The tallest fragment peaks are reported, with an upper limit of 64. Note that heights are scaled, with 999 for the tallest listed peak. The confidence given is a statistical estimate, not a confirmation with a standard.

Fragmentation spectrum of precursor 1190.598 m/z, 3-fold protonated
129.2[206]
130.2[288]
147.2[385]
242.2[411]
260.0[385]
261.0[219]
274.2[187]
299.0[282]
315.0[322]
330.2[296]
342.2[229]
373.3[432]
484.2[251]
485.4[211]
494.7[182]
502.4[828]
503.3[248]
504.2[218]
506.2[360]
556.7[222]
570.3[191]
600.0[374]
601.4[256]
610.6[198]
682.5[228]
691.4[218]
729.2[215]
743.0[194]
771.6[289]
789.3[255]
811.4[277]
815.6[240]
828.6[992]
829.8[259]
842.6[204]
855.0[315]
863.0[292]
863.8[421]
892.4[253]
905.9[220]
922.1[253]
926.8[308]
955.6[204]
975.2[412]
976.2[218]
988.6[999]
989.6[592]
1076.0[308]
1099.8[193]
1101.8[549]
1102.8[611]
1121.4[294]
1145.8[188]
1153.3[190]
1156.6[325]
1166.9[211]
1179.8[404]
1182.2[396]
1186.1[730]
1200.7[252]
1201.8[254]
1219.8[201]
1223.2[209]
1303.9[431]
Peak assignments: y1+ (147.2) | y3+ (373.3) | y4+ (502.4) | y5+ (601.4) | y7+ (771.6) | y8+ (828.6) | y9+ (988.6) | y10+ (1101.8) | y11+ (1200.7) | b3+ (242.2) | b5+ (484.2) | b11++ (610.6) | b15++ (863.0) | y1-NH3+ (130.2) | b2+ or y1-H2O+ (129.2) | y4+ isotope (503.3) | y8+ isotope (829.8) | y9+ isotope (989.6)
Best match: AGIIETTFKEEC[Carbamidomethyl]ETDLFGEQAVLC[Carbamidomethyl]GGLVELIK
Chance of being right: 90%
PTMs: carbamidomethylation on C12 and carbamidomethylation on C24 | Calculated monoisotopic mass: 3568.7681 Da | Share of listed intensity explained: 37% | Bond coverage: 13 of 31 | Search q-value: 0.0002 | Organism: Methylorubrum extorquens

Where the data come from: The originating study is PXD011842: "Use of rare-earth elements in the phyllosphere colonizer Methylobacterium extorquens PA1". Biological source: Methylorubrum extorquens PA1. Sample details: strain: PA1; material: bacterial cells. The protease here was trypsin. Acquired on Orbitrap Fusion with HCD. MS2 resolution: low (0.5 m/z tolerance).